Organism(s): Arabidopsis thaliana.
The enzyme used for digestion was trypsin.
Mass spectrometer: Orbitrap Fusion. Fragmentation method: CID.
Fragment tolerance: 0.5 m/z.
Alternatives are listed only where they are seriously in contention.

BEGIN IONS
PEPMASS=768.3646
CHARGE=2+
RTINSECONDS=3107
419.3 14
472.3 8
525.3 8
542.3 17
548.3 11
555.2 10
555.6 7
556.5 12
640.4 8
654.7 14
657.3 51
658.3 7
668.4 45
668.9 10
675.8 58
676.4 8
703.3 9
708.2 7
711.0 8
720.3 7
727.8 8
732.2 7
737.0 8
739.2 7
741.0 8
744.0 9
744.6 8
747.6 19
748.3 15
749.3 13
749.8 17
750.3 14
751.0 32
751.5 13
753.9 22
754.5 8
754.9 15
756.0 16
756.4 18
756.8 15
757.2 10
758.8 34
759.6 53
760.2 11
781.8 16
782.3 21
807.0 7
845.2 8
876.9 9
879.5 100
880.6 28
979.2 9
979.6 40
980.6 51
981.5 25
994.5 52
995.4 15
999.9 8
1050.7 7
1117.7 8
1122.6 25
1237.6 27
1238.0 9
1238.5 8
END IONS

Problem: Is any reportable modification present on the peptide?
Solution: Negative.

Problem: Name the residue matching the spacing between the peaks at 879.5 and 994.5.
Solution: Subtraction gives 115.0, which matches the residue mass of aspartate (D) (115.0).

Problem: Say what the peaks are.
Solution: 419.3 (y3), 525.3 (b5-17), 542.3 (b5), 548.3 (y4), 640.4 (b6-17), 657.3 (b6), 658.3 (b6 iso1), 675.8 (y11^2), 754.5 (b7), 759.6 (precursor-18^2), 782.3 (y6), 879.5 (y7), 880.6 (y7 iso1), 994.5 (y8), 995.4 (y8 iso1), 1117.7 (b10), 1122.6 (y9), 1237.6 (y10)

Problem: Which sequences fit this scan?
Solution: GQIDQDPSFELMR (confidence 99%)

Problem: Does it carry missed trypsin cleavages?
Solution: None were missed.

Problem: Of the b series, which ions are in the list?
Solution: b5, b6, b7 and b10.

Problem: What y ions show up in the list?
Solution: y3, y4, y6, y7, y8, y9, y10 and y11.

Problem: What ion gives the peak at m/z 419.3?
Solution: The ion at m/z 419.3 is y3, corresponding to the last 3 residues (LMR), charge 1+.